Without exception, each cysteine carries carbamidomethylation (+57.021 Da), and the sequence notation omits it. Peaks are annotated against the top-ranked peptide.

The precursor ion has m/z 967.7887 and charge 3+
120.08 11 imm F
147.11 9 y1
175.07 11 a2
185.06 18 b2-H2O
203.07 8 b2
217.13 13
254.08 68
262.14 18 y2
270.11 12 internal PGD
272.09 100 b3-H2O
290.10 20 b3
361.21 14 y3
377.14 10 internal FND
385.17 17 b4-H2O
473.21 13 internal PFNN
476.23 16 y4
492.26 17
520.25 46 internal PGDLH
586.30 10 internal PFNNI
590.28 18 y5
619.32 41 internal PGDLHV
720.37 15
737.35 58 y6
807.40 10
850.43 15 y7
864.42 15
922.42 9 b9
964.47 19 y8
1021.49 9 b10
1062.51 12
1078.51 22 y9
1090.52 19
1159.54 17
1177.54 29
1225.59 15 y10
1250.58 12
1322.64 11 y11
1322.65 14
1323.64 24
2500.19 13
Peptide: DSSLPGDLHVTSGPESPFNNIFNDVDK
P(correct): 99%
Modifications: none | Monoisotopic mass: 2900.3464 Da | Cleavages seen: 15 of 26 | Stretches of unproven order: D1-S2, L4-H9, T11-S16

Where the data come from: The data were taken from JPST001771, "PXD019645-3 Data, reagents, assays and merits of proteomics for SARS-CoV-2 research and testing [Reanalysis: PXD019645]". Sample conditions: material: cells. Cleavage enzyme: trypsin. Which instrument? Orbitrap Fusion Lumos.